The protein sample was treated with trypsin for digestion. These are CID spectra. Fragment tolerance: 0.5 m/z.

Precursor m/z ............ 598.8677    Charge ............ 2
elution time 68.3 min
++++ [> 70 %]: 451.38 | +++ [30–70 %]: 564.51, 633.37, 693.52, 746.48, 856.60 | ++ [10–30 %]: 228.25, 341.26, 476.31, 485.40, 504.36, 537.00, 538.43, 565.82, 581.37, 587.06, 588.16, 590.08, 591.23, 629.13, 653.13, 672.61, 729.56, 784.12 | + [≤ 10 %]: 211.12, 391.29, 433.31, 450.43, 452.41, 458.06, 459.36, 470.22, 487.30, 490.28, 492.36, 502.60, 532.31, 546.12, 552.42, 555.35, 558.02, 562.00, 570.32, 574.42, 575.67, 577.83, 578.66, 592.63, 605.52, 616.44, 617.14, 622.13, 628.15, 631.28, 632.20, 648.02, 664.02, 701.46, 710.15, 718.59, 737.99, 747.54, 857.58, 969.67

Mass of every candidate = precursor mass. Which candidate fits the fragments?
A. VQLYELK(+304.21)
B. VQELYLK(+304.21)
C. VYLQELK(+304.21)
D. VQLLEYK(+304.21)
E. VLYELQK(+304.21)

A.

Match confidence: almost certain, 98%
Peaks accounted for: b2-NH3 at 211.12 | b2 at 228.25 | b3 at 341.26 | y1-H2O at 433.31 | y1 at 451.38 | y1 iso1 at 452.41 | a4 or y5-H2O++ at 476.31 | y5++ at 485.40 | b4-NH3 at 487.30 | b4 at 504.36 | y2 at 564.51 | precursor-H2O++ at 590.08 | b5-NH3 at 616.44 | b5 at 633.37 | y3 at 693.52 | b6 at 746.48 | b6 iso1 at 747.54 | y4 at 856.60 | y4 iso1 at 857.58 | y5 at 969.67